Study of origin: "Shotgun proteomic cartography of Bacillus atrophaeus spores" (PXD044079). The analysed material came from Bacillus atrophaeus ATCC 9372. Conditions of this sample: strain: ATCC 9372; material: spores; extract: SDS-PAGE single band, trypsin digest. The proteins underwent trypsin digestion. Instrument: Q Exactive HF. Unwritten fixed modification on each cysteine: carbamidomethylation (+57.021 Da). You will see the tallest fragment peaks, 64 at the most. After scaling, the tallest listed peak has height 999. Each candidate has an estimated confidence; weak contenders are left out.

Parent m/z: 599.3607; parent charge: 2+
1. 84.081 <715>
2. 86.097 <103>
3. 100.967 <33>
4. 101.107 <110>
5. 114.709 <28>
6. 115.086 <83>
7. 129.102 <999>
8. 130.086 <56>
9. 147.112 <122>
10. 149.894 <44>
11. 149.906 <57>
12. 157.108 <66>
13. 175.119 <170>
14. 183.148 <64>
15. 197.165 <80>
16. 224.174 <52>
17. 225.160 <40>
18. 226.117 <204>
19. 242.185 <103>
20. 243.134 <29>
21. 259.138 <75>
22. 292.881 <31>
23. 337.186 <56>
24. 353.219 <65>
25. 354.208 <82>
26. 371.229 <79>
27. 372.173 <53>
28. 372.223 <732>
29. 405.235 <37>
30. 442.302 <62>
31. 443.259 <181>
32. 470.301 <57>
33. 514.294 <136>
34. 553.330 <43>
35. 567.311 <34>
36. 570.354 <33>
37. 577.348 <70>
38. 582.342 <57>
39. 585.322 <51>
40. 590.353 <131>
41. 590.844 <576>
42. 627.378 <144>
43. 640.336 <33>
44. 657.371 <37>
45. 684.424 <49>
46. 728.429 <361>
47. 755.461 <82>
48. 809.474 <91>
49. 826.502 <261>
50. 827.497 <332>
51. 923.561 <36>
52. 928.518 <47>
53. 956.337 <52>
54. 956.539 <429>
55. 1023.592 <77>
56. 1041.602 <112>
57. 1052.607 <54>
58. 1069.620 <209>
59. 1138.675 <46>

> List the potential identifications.
KLEVTLAAPQK - good

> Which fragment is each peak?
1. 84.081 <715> immonium K-NH3
2. 86.097 <103> immonium L/I
3. 100.967 <33> n/a
4. 101.107 <110> a1+
5. 114.709 <28> n/a
6. 115.086 <83> n/a
7. 129.102 <999> y1-H2O+
8. 130.086 <56> y1-NH3+
9. 147.112 <122> y1+
10. 149.894 <44> n/a
11. 149.906 <57> n/a
12. 157.108 <66> n/a
13. 175.119 <170> n/a
14. 183.148 <64> n/a
15. 197.165 <80> n/a
16. 224.174 <52> b2-H2O+
17. 225.160 <40> b2-NH3+
18. 226.117 <204> int PQ
19. 242.185 <103> b2+
20. 243.134 <29> int LE
21. 259.138 <75> n/a
22. 292.881 <31> n/a
23. 337.186 <56> n/a
24. 353.219 <65> b3-H2O+
25. 354.208 <82> n/a
26. 371.229 <79> b3+
27. 372.173 <53> n/a
28. 372.223 <732> y3+
29. 405.235 <37> b8-NH3++
30. 442.302 <62> a4+
31. 443.259 <181> y4+
32. 470.301 <57> b4+
33. 514.294 <136> y5+
34. 553.330 <43> b5-H2O+
35. 567.311 <34> n/a
36. 570.354 <33> n/a
37. 577.348 <70> n/a
38. 582.342 <57> n/a
39. 585.322 <51> n/a
40. 590.353 <131> p-H2O++
41. 590.844 <576> p-NH3++
42. 627.378 <144> y6+
43. 640.336 <33> n/a
44. 657.371 <37> n/a
45. 684.424 <49> b6+
46. 728.429 <361> y7+
47. 755.461 <82> b7+
48. 809.474 <91> b8-NH3+
49. 826.502 <261> b8+
50. 827.497 <332> y8+
51. 923.561 <36> b9+
52. 928.518 <47> n/a
53. 956.337 <52> n/a
54. 956.539 <429> y9+
55. 1023.592 <77> n/a
56. 1041.602 <112> n/a
57. 1052.607 <54> y10-NH3+
58. 1069.620 <209> y10+
59. 1138.675 <46> n/a

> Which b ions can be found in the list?
b2, b3, b4, b6, b7, b8 and b9.

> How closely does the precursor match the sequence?
Theoretical m/z 599.3637; mass error -5.0 ppm.

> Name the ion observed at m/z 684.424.
At m/z 684.424 the ion is b6+, which denotes the first 6 residues (KLEVTL), charge 1+.

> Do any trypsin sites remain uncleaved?
1 left uncut: after K1.